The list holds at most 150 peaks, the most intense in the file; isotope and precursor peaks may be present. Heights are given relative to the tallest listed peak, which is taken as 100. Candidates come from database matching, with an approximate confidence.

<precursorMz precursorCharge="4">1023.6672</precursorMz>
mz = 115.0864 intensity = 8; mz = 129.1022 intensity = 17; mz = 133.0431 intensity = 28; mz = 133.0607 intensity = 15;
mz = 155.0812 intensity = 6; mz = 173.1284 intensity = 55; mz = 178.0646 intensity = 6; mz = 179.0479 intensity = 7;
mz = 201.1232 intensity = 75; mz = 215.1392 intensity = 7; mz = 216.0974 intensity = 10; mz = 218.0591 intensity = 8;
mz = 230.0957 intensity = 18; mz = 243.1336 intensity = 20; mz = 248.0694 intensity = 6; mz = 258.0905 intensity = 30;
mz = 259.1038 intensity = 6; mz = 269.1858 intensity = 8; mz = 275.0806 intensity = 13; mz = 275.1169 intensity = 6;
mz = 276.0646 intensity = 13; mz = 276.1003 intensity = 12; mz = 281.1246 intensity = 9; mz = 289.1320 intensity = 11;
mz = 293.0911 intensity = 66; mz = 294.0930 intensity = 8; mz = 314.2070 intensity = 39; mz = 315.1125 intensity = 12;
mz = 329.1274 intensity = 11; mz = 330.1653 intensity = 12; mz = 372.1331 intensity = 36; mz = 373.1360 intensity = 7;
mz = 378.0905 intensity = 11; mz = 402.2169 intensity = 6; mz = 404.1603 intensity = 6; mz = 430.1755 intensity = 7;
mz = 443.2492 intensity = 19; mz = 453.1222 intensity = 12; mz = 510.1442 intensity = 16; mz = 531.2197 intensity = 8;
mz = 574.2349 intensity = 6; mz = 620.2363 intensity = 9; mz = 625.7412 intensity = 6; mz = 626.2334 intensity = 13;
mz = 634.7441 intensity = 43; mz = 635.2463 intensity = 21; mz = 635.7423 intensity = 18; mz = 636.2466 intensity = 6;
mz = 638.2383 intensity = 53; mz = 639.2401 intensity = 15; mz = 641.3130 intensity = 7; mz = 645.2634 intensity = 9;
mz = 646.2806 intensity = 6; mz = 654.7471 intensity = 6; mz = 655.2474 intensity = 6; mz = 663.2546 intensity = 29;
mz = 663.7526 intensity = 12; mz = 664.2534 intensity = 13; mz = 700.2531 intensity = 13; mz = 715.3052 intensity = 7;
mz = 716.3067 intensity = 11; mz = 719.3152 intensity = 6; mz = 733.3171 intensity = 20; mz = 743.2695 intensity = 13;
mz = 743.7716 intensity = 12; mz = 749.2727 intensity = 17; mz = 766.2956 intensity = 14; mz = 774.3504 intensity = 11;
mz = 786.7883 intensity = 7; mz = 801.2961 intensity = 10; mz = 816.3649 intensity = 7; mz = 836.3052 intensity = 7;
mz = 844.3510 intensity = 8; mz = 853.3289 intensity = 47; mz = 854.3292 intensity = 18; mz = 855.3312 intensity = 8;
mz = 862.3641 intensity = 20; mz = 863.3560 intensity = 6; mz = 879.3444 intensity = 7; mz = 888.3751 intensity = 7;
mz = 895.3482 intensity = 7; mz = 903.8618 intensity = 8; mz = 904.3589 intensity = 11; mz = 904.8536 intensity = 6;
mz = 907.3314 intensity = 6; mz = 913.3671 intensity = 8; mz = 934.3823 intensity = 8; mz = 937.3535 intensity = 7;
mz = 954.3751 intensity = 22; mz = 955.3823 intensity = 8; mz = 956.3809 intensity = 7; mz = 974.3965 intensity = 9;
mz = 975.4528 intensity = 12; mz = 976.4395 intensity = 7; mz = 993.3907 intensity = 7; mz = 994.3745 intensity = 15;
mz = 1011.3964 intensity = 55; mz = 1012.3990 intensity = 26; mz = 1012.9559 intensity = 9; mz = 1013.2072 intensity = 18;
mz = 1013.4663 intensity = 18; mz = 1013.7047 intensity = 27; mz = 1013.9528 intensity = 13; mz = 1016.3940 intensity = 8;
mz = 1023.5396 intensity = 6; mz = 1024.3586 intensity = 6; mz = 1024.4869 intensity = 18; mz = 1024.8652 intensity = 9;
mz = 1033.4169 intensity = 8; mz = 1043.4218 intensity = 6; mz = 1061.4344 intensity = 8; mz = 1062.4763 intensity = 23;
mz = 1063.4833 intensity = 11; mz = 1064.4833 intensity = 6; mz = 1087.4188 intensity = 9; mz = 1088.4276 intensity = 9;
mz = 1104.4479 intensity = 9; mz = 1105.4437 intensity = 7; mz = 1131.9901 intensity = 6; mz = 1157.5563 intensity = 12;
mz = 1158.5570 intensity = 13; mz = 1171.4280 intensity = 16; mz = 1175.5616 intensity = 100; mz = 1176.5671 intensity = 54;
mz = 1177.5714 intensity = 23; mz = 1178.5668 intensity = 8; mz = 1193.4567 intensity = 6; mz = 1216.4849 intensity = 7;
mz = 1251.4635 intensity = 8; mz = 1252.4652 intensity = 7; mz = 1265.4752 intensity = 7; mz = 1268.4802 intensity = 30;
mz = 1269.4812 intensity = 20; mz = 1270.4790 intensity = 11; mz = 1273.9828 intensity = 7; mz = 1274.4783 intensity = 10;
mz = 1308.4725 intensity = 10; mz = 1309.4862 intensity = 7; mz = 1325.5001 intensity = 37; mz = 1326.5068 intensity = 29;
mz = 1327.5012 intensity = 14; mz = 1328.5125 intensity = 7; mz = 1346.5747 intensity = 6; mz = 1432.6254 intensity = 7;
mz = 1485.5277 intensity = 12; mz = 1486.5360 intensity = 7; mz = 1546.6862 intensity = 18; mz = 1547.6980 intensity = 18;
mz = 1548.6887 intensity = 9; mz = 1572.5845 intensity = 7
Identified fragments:
m/z 133.0607: y1
m/z 293.0911: y2
m/z 453.1222: y3
m/z 510.1442: y4
m/z 638.2383: y5
m/z 766.2956: y6
m/z 853.3289: y7
m/z 954.3751: y8
m/z 1011.3964: y9
m/z 1171.4280: y10
m/z 1268.4802: y11
m/z 634.7441: y11^2
m/z 1325.5001: y12
m/z 663.2546: y12^2
m/z 1485.5277: y13
m/z 743.2695: y13^2
m/z 786.7883: y14^2
m/z 201.1232: b2
m/z 314.2070: b3
m/z 443.2492: b4
m/z 774.3504: b7
m/z 934.3823: b8
m/z 1062.4763: b9
m/z 1175.5616: b10
m/z 1546.6862: b13
m/z 275.0806: y2-18
m/z 276.0646: y2-17
m/z 749.2727: y6-17
m/z 836.3052: y7-17
m/z 937.3535: y8-17
m/z 993.3907: y9-18
m/z 994.3745: y9-17
m/z 1251.4635: y11-17
m/z 625.7412: y11-18^2
m/z 626.2334: y11-17^2
m/z 1308.4725: y12-17
m/z 654.7471: y12-17^2
m/z 641.3130: b6-18
m/z 1157.5563: b10-18
m/z 173.1284: a2
m/z 155.0812: internal GP
m/z 215.1392: internal LE-28
m/z 216.0974: internal TN
m/z 218.0591: internal C[Carbamidomethyl]G
m/z 230.0957: internal PC[Carbamidomethyl]-28
m/z 243.1336: internal LE
m/z 248.0694: internal SC[Carbamidomethyl]
m/z 258.0905: internal PC[Carbamidomethyl]
m/z 259.1038: internal SGN
m/z 289.1320: internal C[Carbamidomethyl]K
m/z 315.1125: internal C[Carbamidomethyl]GP
m/z 329.1274: internal PC[Carbamidomethyl]A
m/z 330.1653: internal LES
m/z 372.1331: internal PC[Carbamidomethyl]N
m/z 378.0905: internal GC[Carbamidomethyl]C[Carbamidomethyl]
m/z 402.2169: internal C[Carbamidomethyl]KL
m/z 404.1603: internal DC[Carbamidomethyl]K
m/z 430.1755: internal PC[Carbamidomethyl]AT
m/z 531.2197: internal PC[Carbamidomethyl]ATT
m/z 645.2634: internal PC[Carbamidomethyl]ATTN
m/z 700.2531: internal PC[Carbamidomethyl]NPC[Carbamidomethyl]A
m/z 133.0431: immonium C(cam)
m/z 294.0930: y2 isotope
m/z 373.1360: internal PC[Carbamidomethyl]N isotope
m/z 635.2463: y11^2 isotope
m/z 635.7423: y11^2 2nd isotope
m/z 636.2466: y11^2 3rd isotope
m/z 639.2401: y5 isotope
m/z 655.2474: y12-17^2 isotope
m/z 663.7526: y12^2 isotope
m/z 664.2534: y12^2 2nd isotope
m/z 743.7716: y13^2 isotope
m/z 854.3292: y7 isotope
m/z 855.3312: y7 2nd isotope
m/z 955.3823: y8 isotope
m/z 956.3809: y8 2nd isotope
m/z 1012.3990: y9 isotope
m/z 1063.4833: b9 isotope
m/z 1064.4833: b9 2nd isotope
m/z 1158.5570: b10-18 isotope
m/z 1176.5671: b10 isotope
m/z 1177.5714: b10 2nd isotope
m/z 1178.5668: b10 3rd isotope
m/z 1252.4652: y11-17 isotope
m/z 1269.4812: y11 isotope
m/z 1270.4790: y11 2nd isotope
m/z 1309.4862: y12-17 isotope
m/z 1326.5068: y12 isotope
m/z 1327.5012: y12 2nd isotope
m/z 1328.5125: y12 3rd isotope
m/z 1486.5360: y13 isotope
m/z 1547.6980: b13 isotope
m/z 1548.6887: b13 2nd isotope
Match: SLLESEDC[Carbamidomethyl]KLPC[Carbamidomethyl]NPC[Carbamidomethyl]ATTNASGNSC[Carbamidomethyl]GPC[Carbamidomethyl]GTSQKGC[Carbamidomethyl]C[Carbamidomethyl]N (99%)
Elemental formula: C156H255N51O64S7; Calculated mass: 4090.6312 Da; Mass error: +2.1 ppm; Share of listed intensity explained: 76%; Cleavages seen: 22 of 36; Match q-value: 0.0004

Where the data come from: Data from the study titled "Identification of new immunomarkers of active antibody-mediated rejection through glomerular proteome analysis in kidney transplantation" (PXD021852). Organism: Homo sapiens. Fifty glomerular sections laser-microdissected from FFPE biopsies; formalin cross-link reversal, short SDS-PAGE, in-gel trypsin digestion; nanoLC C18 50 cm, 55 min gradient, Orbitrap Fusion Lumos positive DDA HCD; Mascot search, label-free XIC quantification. Sample conditions: material: laser-microdissected glomeruli from FFPE kidney allograft biopsy. Protein cleavage by trypsin. Instrument for these spectra: Orbitrap Fusion Lumos.